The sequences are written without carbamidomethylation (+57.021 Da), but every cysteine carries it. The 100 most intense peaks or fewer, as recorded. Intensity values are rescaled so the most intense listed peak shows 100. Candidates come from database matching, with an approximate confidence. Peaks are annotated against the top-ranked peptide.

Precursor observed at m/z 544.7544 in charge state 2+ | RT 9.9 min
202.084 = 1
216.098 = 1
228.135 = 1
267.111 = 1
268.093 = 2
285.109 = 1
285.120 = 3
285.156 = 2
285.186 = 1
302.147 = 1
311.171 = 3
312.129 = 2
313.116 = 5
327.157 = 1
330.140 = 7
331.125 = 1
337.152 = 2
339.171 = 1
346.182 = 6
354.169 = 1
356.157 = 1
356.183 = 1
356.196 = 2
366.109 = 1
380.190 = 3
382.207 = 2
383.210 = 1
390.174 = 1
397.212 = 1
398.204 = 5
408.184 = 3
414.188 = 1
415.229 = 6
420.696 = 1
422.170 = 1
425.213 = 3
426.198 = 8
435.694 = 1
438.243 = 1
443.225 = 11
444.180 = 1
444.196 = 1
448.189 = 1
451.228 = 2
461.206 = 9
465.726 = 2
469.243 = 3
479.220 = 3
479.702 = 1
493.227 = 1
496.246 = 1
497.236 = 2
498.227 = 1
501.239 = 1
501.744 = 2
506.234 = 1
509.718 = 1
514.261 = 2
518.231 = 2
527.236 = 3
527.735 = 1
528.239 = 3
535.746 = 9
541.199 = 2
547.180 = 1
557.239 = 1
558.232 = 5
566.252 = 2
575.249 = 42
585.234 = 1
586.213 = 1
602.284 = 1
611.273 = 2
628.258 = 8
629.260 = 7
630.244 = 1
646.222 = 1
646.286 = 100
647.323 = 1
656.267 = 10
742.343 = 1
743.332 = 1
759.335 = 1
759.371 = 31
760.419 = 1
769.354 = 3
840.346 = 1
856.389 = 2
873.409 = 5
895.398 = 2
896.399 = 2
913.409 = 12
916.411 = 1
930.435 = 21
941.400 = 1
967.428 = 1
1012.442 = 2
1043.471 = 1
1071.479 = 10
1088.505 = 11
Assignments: y3 346.182; y4 461.206; y5 575.249; y6 646.286; y7 759.371; y7++ 380.190; y8 873.409; y9 930.435; y9++ 465.726; y10++ 501.239; b3 216.098; b4 330.140; b5 443.225; b6 514.261; b8 743.332; y4-NH3 444.180; y5-H2O 557.239; y5-NH3 558.232; y7-NH3 742.343; y8-NH3 856.389; y9-NH3 913.409; b4-H2O 312.129; b4-NH3 313.116; b5-H2O 425.213; b5-NH3 426.198; b6-H2O 496.246; b6-NH3 497.236; b7-NH3 611.273; b9-NH3 840.346; a4 302.147; a5 415.229; precursor-H2O++ 535.746; precursor 1088.505; int(NL) 228.135; int(GNL) 285.156
Plausible peptides: {"SAGNLANDNGR": "99%"}
Calculated mass: 1087.5006 Da
Error: -5.9 ppm
Matched intensity: 72%
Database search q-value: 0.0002
Source protein: TonB dependent receptor (CCNA_03615, A0A0H3CDK2)
Precursor neutral mass: 1087.494 Da

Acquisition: Material from Caulobacter vibrioides NA1000 was analysed. Sample conditions: strain: NA1000; medium: PYE. Proteins were proteolysed with trypsin. Instrument: timsTOF Pro.